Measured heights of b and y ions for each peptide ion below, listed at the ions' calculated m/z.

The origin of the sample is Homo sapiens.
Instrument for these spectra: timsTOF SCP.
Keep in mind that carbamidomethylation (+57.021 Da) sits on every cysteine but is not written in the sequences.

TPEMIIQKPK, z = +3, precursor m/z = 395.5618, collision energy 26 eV
BEGIN PEAKS
372.2605 : 65 (y3)
459.1908 : 100 (b4)
493.7888 : 63 (y8^2)
500.3191 : 57 (y4)
572.2748 : 7 (b5)
613.4032 : 30 (y5)
726.4872 : 31 (y6)
986.5703 : 62 (y8)
END PEAKS

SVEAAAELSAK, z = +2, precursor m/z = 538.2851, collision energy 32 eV
BEGIN PEAKS
218.1499 : 9 (y2)
305.1819 : 43 (y3)
316.1503 : 21 (b3)
387.1874 : 18 (b4)
418.2660 : 68 (y4)
458.2245 : 9 (b5)
529.2617 : 6 (b6)
547.3086 : 52 (y5)
618.3457 : 67 (y6)
658.3043 : 11 (b7)
689.3828 : 78 (y7)
760.4199 : 91 (y8)
771.3883 : 4 (b8)
889.4625 : 100 (y9)
988.5309 : 4 (y10)
END PEAKS

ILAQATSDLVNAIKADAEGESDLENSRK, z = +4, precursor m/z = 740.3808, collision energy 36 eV
BEGIN PEAKS
298.2125 : 48 (b3)
426.2711 : 83 (b4)
474.7409 : 70 (y8^2)
497.3082 : 54 (b5)
504.2889 : 60 (y4)
633.3315 : 67 (y5)
667.8127 : 60 (y12^2)
746.4155 : 28 (y6)
760.8448 : 100 (y14^2)
800.4149 : 45 (b8)
824.8923 : 67 (y15^2)
861.4424 : 74 (y7)
881.4343 : 78 (y16^2)
948.4745 : 40 (y8)
973.9743 : 43 (y18^2)
1077.5171 : 47 (y9)
1134.5386 : 37 (y10)
1181.0801 : 56 (y22^2)
1267.1224 : 39 (y24^2)
1449.6453 : 68 (y13)
END PEAKS

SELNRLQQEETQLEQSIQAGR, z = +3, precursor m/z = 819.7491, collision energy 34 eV
BEGIN PEAKS
431.2361 : 66 (y4)
485.2592 : 48 (b8^2)
544.3202 : 66 (y5)
565.3016 : 100 (y10^2)
600.3100 : 54 (b5)
614.3018 : 71 (b10^2)
631.3522 : 51 (y6)
664.8257 : 54 (b11^2)
713.3940 : 77 (b6)
728.8550 : 88 (b12^2)
759.4108 : 53 (y7)
785.3970 : 60 (b13^2)
841.4526 : 29 (b7)
888.4534 : 44 (y8)
913.9476 : 80 (b15^2)
929.4687 : 46 (y16^2)
969.5112 : 6 (b8)
1001.5374 : 69 (y9)
1078.0349 : 50 (b18^2)
1098.5538 : 52 (b9)
1113.5535 : 64 (b19^2)
END PEAKS

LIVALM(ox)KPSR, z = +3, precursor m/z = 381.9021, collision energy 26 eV
BEGIN PEAKS
227.1754 : 30 (b2)
317.6707 : 51 (y5^2)
359.2037 : 43 (y3)
374.2127 : 54 (y6^2)
409.7313 : 57 (y7^2)
459.2655 : 53 (y8^2)
487.2987 : 71 (y4)
515.8075 : 52 (y9^2)
634.3341 : 100 (y5)
747.4182 : 20 (y6)
818.4553 : 29 (y7)
917.5237 : 4 (y8)
END PEAKS

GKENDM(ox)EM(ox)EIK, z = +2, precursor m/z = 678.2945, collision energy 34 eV
BEGIN PEAKS
260.1969 : 100 (y2)
389.2395 : 50 (y3)
429.2092 : 18 (b4)
544.2361 : 68 (b5)
691.2715 : 46 (b6)
812.3528 : 49 (y6)
927.3798 : 77 (y7)
967.3495 : 66 (b8)
1041.4227 : 17 (y8)
END PEAKS

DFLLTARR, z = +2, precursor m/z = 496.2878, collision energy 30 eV
BEGIN PEAKS
263.1026 : 58 (b2)
376.1867 : 53 (b3)
402.2572 : 83 (y3)
489.2708 : 33 (b4)
503.3049 : 55 (y4)
590.3184 : 44 (b5)
616.3889 : 100 (y5)
729.4730 : 39 (y6)
817.4567 : 5 (b7)
END PEAKS

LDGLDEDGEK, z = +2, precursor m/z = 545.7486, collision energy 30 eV
BEGIN PEAKS
229.1183 : 50 (b2)
286.1397 : 73 (b3)
333.1768 : 29 (y3)
448.2038 : 60 (y4)
577.2464 : 34 (y5)
692.2733 : 44 (y6)
805.3574 : 67 (y7)
862.3788 : 100 (y8)
977.4058 : 46 (y9)
END PEAKS

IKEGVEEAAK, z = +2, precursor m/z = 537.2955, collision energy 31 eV
BEGIN PEAKS
218.1499 : 11 (y2)
242.1863 : 12 (b2)
289.1870 : 16 (y3)
371.2289 : 7 (b3)
418.2296 : 1 (y4)
527.3188 : 11 (b5)
547.2722 : 21 (y5)
646.3406 : 9 (y6)
656.3614 : 13 (b6)
703.3621 : 13 (y7)
785.4039 : 14 (b7)
832.4047 : 100 (y8)
856.4411 : 15 (b8)
927.4782 : 8 (b9)
960.4996 : 6 (y9)
END PEAKS